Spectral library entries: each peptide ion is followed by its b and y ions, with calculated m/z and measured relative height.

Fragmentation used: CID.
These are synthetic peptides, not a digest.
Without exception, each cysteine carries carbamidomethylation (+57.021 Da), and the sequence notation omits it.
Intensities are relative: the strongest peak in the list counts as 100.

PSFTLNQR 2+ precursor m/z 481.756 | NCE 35
778.4206 | 100% [y6]
631.3522 | 91% [y5]
865.4526 | 50% [y7]
530.3045 | 40% [y4]
417.2205 | 33% [y3]
185.0921 | 23% [b2]
332.1605 | 11% [b3]
389.7140 | 11% [y6(2+)]
433.2082 | 11% [b4]
433.2299 | 11% [y7(2+)]
303.1775 | 8% [y2]
546.2922 | 6% [b5]
175.1190 | 3% [y1]
660.3351 | 3% [b6]
788.3937 | 3% [b7]
316.1797 | 1% [y5(2+)]
265.6559 | 1% [y4(2+)]

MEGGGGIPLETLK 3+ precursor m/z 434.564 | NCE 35
350.7156 | 100% [y6(2+)]
602.2603 | 44% [b7]
700.4240 | 20% [y6]
489.1762 | 19% [b6]
603.3712 | 13% [y5]
375.1333 | 5% [b4]
490.2871 | 5% [y4]
521.3006 | 5% [y11(2+)]
407.2577 | 4% [y7(2+)]
147.1128 | 2% [y1]
261.0904 | 2% [b2]
318.1118 | 1% [b3]
699.3130 | 1% [b8]
361.2445 | 1% [y3]
260.1969 | 1% [y2]
181.1259 | 1% [y3(2+)]
464.2791 | 1% [y9(2+)]
492.7899 | 1% [y10(2+)]
813.5081 | 1% [y7]
812.3971 | 1% [b9]
1042.4874 | 1% [b11]

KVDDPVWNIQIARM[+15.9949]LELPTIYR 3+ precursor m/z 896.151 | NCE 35
1115.1143 | 100% [y18(2+)]
1230.1412 | 19% [y20(2+)]
458.2245 | 15% [b4]
1279.6754 | 13% [y21(2+)]
1172.6277 | 13% [y19(2+)]
762.4509 | 8% [y6]
1017.0536 | 7% [y16(2+)]
963.0011 | 4% [b16(2+)]
866.9926 | 3% [y14(2+)]
649.3668 | 3% [y5]
1066.5879 | 3% [y17(2+)]
810.4505 | 3% [y13(2+)]
924.0140 | 2% [y15(2+)]
840.4250 | 2% [b7]
343.1976 | 2% [b3]
689.8792 | 2% [y11(2+)]
690.3695 | 2% [b12(2+)]
1067.5520 | 2% [b9]
654.3457 | 2% [b6]
654.3607 | 2% [y10(2+)]
746.4213 | 2% [y12(2+)]
1019.5432 | 1% [b17(2+)]
1175.1354 | 1% [b20(2+)]
954.4680 | 1% [b8]
1004.5775 | 1% [y8]
768.4201 | 1% [b13(2+)]
1151.6129 | 1% [y9]
1118.5934 | 1% [b19(2+)]
1195.6106 | 1% [b10]
325.1870 | 1% [y5(2+)]
555.2773 | 1% [b5]
1308.6947 | 1% [b11]
1256.6671 | 1% [b21(2+)]
338.1823 | 1% [y2]
598.3090 | 1% [b10(2+)]
534.2797 | 1% [b9(2+)]
451.2664 | 1% [y3]
552.3140 | 1% [y4]
1379.7318 | 1% [b12]
1307.7140 | 1% [y10]
576.3101 | 1% [y9(2+)]
278.1423 | 1% [b5(2+)]
1378.7511 | 1% [y11]
1732.9778 | 1% [y14]
446.2504 | 1% [y7(2+)]
1535.8329 | 1% [b13]
1795.9524 | 1% [b15]
891.4935 | 1% [y7]
1491.8352 | 1% [y12]
1847.0208 | 1% [y15]

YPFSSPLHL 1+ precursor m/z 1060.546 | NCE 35
929.4516 | 100% [b8]
653.3617 | 54% [y6]
800.4301 | 50% [y7]
479.2976 | 42% [y4]
792.3926 | 17% [b7]
897.4828 | 16% [y8]
566.3297 | 10% [y5]
582.2559 | 2% [b5]
382.2449 | 2% [y3]
495.2238 | 1% [b4]
408.1918 | 1% [b3]
679.3086 | 1% [b6]

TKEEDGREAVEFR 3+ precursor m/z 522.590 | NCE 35
668.8101 | 100% [y11(2+)]
482.2540 | 99% [y8(2+)]
604.2888 | 32% [y10(2+)]
322.1874 | 24% [y2]
603.2620 | 22% [b5]
660.2835 | 16% [b6]
622.7913 | 14% [b11(2+)]
539.7675 | 9% [y9(2+)]
230.1499 | 8% [b2]
359.1925 | 5% [b3]
508.7358 | 3% [b9(2+)]
558.2700 | 3% [b10(2+)]
451.2299 | 3% [y3]
550.2984 | 2% [y4]
473.2173 | 2% [b8(2+)]
750.3781 | 2% [y6]
1016.4644 | 2% [b9]
488.2351 | 2% [b4]
732.8575 | 2% [y12(2+)]
408.6960 | 2% [b7(2+)]
621.3355 | 1% [y5]
175.1190 | 1% [y1]
696.3255 | 1% [b12(2+)]
226.1186 | 1% [y3(2+)]
945.4272 | 1% [b8]
816.3846 | 1% [b7]
302.1347 | 1% [b5(2+)]
311.1714 | 1% [y5(2+)]
963.5007 | 1% [y8]
1115.5327 | 1% [b10]
180.0999 | 1% [b3(2+)]
1244.5753 | 1% [b11]

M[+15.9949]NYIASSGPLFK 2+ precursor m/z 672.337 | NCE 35
806.4407 | 100% [y8]
919.5247 | 77% [y9]
425.1489 | 67% [b3]
1196.6310 | 54% [y11]
735.4036 | 44% [y7]
538.2330 | 32% [b4]
1197.5609 | 29% [b11]
561.3395 | 22% [y5]
609.2701 | 21% [b5]
1082.5880 | 20% [y10]
648.3715 | 19% [y6]
504.3181 | 13% [y4]
262.0856 | 11% [b2]
840.3557 | 5% [b8]
1050.4924 | 5% [b10]
783.3342 | 4% [b7]
696.3021 | 4% [b6]
294.1812 | 4% [y2]
937.4084 | 3% [b9]
407.2653 | 3% [y3]
541.7977 | 1% [y10(2+)]
368.2054 | 1% [y7(2+)]
403.7240 | 1% [y8(2+)]

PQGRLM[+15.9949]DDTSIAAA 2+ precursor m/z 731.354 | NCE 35
651.3113 | 100% [b12(2+)]
686.8299 | 90% [b13(2+)]
699.3607 | 45% [b6]
615.7928 | 40% [b11(2+)]
559.2507 | 33% [b10(2+)]
929.4146 | 21% [b8]
814.3876 | 15% [b7]
515.7347 | 15% [b9(2+)]
1230.5784 | 9% [b11]
1030.4623 | 9% [b9]
465.2109 | 8% [b8(2+)]
1117.4943 | 7% [b10]
439.2412 | 5% [b4]
552.3253 | 5% [b5]
1236.5889 | 4% [y12]
533.2930 | 4% [y6]
226.1186 | 3% [b2]
407.6974 | 3% [b7(2+)]
648.3199 | 3% [y7]
1301.6155 | 2% [b12]
345.2133 | 2% [y4]
590.2874 | 1% [y11(2+)]
1023.4663 | 1% [y10]
232.1292 | 1% [y3]
432.2453 | 1% [y5]
763.3469 | 1% [y8]
910.3823 | 1% [y9]
283.1401 | 1% [b3]
1179.5674 | 1% [y11]
1364.6475 | 1% [y13]

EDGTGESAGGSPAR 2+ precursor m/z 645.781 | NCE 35
544.2838 | 100% [y6]
702.3529 | 87% [y8]
343.2088 | 53% [y3]
615.3209 | 48% [y7]
888.4170 | 37% [y10]
487.2623 | 26% [y5]
430.2408 | 24% [y4]
523.7467 | 18% [y12(2+)]
831.3955 | 16% [y9]
948.3541 | 11% [b11]
747.2792 | 11% [b8]
589.2100 | 10% [b6]
1046.4861 | 7% [y12]
804.3006 | 5% [b9]
989.4647 | 5% [y11]
676.2421 | 5% [b7]
1116.4440 | 4% [b13]
861.3221 | 4% [b10]
403.1460 | 3% [b4]
460.1674 | 3% [b5]
495.2360 | 3% [y11(2+)]
581.2602 | 2% [y13(2+)]
245.0768 | 1% [b2]
246.1561 | 1% [y2]
302.0983 | 1% [b3]
444.7121 | 1% [y10(2+)]
1045.4069 | 1% [b12]
1161.5131 | 1% [y13]

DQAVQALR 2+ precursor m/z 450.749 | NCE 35
657.4042 | 100% [y6]
487.2987 | 60% [y4]
244.0928 | 49% [b2]
244.1530 | 49% [y4(2+)]
586.3671 | 44% [y5]
414.1983 | 35% [b4]
315.1299 | 35% [b3]
359.2401 | 15% [y3]
726.3781 | 12% [b7]
175.1190 | 11% [y1]
288.2030 | 8% [y2]
613.2940 | 7% [b6]
542.2569 | 6% [b5]
393.2350 | 2% [y7(2+)]
329.2057 | 1% [y6(2+)]
293.6872 | 1% [y5(2+)]

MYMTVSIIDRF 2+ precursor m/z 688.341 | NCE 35
605.8016 | 100% [b10(2+)]
541.2892 | 15% [y9(2+)]
1210.5958 | 10% [b10]
527.1993 | 8% [b4]
550.2984 | 7% [y4]
663.3824 | 6% [y5]
950.5306 | 6% [y8]
849.4828 | 4% [y7]
1081.5710 | 4% [y9]
295.1111 | 4% [b2]
426.1516 | 4% [b3]
826.3838 | 4% [b7]
713.2997 | 2% [b6]
437.2143 | 2% [y3]
322.1874 | 2% [y2]
750.4145 | 2% [y6]
1054.4948 | 2% [b9]
425.2451 | 2% [y7(2+)]
332.1949 | 1% [y5(2+)]

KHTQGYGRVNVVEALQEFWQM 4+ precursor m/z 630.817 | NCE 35
594.3199 | 100% [b16(3+)]
770.4050 | 97% [b14(2+)]
513.9391 | 63% [b14(3+)]
514.2752 | 63% [b9(2+)]
552.2889 | 49% [b5]
686.3569 | 48% [b18(3+)]
1029.0317 | 47% [b18(2+)]
826.9470 | 47% [b15(2+)]
955.4976 | 42% [b17(2+)]
734.8864 | 30% [b13(2+)]
868.3658 | 29% [y6]
740.3073 | 24% [y5]
611.2646 | 22% [y4]
551.6337 | 22% [b15(3+)]
890.9763 | 20% [b16(2+)]
490.2600 | 19% [b13(3+)]
637.3342 | 17% [b17(3+)]
447.2458 | 15% [b12(3+)]
464.1962 | 13% [y3]
670.3651 | 13% [b12(2+)]
278.1169 | 12% [y2]
620.8309 | 8% [b11(2+)]
798.0549 | 7% [y20(3+)]
571.2967 | 4% [b10(2+)]
981.4499 | 3% [y7]
495.2674 | 3% [b4]
772.3737 | 3% [b7]
1122.0714 | 2% [b19(2+)]
258.1294 | 2% [b7(3+)]
414.2230 | 2% [b11(3+)]
903.4538 | 2% [y15(2+)]
381.2002 | 2% [b10(3+)]
1181.5295 | 1% [y9]
715.3522 | 1% [b6]
367.2088 | 1% [b3]
1052.4869 | 1% [y8]
343.1859 | 1% [b9(3+)]
358.1797 | 1% [b6(2+)]
1013.4962 | 1% [y17(2+)]
239.1223 | 1% [b6(3+)]
1077.5255 | 1% [y18(2+)]
266.1612 | 1% [b2]
310.1631 | 1% [b8(3+)]
1027.5432 | 1% [b9]
928.4748 | 1% [b8]
248.1373 | 1% [b4(2+)]
1141.5861 | 1% [b10]
184.1080 | 1% [b3(2+)]
1240.6545 | 1% [b11]
1186.1007 | 1% [b20(2+)]

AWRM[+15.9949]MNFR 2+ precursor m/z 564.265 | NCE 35
714.3062 | 100% [y5]
436.2303 | 90% [y3]
414.2248 | 70% [b3]
953.4120 | 66% [b7]
175.1190 | 65% [y1]
258.1237 | 54% [b2]
806.3436 | 42% [b6]
477.2097 | 37% [b7(2+)]
692.3007 | 33% [b5]
322.1874 | 31% [y2]
403.6754 | 18% [b6(2+)]
870.4073 | 8% [y6]
284.1390 | 7% [y4(2+)]
281.1338 | 6% [b4(2+)]
1056.4866 | 2% [y7]
567.2708 | 1% [y4]

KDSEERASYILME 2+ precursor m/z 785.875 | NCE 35
712.3480 | 100% [b12(2+)]
646.8277 | 30% [b11(2+)]
590.2856 | 15% [b10(2+)]
1179.5641 | 12% [b10]
721.8270 | 9% [y12(2+)]
1292.6481 | 7% [b11]
1066.4800 | 5% [b9]
1327.6199 | 4% [y11]
1442.6467 | 4% [y12]
745.3475 | 4% [b6]
668.3324 | 3% [y5]
1111.5452 | 3% [y9]
279.1009 | 2% [y2]
903.4166 | 2% [b8]
533.7437 | 2% [b9(2+)]
392.1850 | 2% [y3]
589.2464 | 2% [b5]
816.3846 | 2% [b7]
460.2038 | 1% [b4]
982.5026 | 1% [y8]
755.3644 | 1% [y6]
664.3135 | 1% [y11(2+)]
505.2690 | 1% [y4]
556.2762 | 1% [y9(2+)]
244.1292 | 1% [b2]
1423.6886 | 1% [b12]
452.2120 | 1% [b8(2+)]
826.4015 | 1% [y7]
1240.5878 | 1% [y10]
373.1774 | 1% [b6(2+)]
331.1612 | 1% [b3]